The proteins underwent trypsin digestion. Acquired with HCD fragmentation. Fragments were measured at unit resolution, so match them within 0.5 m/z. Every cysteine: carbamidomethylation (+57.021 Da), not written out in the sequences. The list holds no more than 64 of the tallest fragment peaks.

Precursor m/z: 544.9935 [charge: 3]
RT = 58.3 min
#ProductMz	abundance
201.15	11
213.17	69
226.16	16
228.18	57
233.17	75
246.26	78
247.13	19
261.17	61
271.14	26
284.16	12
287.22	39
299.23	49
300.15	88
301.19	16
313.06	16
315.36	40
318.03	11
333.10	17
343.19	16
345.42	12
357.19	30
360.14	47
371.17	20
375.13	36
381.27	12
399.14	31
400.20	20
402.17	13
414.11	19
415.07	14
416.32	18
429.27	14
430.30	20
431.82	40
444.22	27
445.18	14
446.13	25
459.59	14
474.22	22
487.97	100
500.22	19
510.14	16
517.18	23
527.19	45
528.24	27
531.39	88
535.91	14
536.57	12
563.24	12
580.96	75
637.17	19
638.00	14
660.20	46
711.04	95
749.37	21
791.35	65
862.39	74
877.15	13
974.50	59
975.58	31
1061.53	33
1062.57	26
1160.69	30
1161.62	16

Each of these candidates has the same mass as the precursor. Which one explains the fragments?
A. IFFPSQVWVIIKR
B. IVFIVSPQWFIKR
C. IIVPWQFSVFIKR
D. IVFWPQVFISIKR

Candidate B, IVFIVSPQWFIKR.

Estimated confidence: secure, 99%
Peak annotations: {"b2": 213.17, "b3": 360.14, "y5^2+": 375.13, "y3": 416.32, "y7^2+": 487.97, "y8^2+": 531.39, "b9^2+": 535.91, "y4": 563.24, "y9^2+": 580.96, "y11^2+": 711.04, "y5": 749.37, "y7": 974.50, "y7 iso1": 975.58, "y8": 1061.53, "y8 iso1": 1062.57, "y9": 1160.69, "y9 iso1": 1161.62}